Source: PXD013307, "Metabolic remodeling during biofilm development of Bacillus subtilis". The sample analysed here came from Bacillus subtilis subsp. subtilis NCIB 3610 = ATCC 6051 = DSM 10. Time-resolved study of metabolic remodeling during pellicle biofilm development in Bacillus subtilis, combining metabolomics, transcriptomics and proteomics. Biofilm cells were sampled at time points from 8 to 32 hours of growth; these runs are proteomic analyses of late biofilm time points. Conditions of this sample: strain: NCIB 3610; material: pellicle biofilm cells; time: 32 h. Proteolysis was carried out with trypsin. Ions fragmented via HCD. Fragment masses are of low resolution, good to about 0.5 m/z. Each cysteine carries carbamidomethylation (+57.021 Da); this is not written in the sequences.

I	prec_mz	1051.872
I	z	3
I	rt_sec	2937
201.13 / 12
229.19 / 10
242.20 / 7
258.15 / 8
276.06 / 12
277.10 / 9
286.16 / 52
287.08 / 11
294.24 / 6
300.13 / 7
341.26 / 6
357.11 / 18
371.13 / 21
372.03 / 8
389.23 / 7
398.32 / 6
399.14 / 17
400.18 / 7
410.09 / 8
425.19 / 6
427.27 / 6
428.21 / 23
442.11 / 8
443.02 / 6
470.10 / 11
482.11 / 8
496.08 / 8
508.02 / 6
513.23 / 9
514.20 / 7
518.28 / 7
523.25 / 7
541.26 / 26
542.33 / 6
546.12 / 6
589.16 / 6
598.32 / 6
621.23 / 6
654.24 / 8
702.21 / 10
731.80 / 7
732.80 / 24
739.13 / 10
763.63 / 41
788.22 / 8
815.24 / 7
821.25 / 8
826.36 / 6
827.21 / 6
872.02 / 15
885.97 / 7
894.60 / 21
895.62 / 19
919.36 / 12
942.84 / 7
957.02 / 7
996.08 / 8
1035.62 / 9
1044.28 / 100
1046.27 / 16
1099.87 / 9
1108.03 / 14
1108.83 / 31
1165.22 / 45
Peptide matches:
- GLDIAALGDIKPSDFDAHSSLIQNETNRR | 90%
Modified residues: none; Protein match: Galactokinase (galK, P39574); Position in protein: 241-269; Protein's organism: Bacillus subtilis; Observed mass: 3152.594 Da; Order taken from the database: G1-D3, G8-D9, P12-D14, F15-D16, A17-E25, T26-R29
Labelled peaks:
546.12  y4
763.63  y13++
894.60  y15++
1044.28  y18++
1108.03  y19++
739.13  y19+++
872.02  y23+++
286.16  b3
399.14  b4
470.10  b5
541.26  b6
654.24  b7
826.36  b9
427.27  y3-H2O
428.21  y3-NH3
523.25  b6-H2O
258.15  a3
371.13  a4
513.23  a6
821.25  y14++ or b24-H2O+++
919.36  y25+++ or b18++
542.33  b6 iso1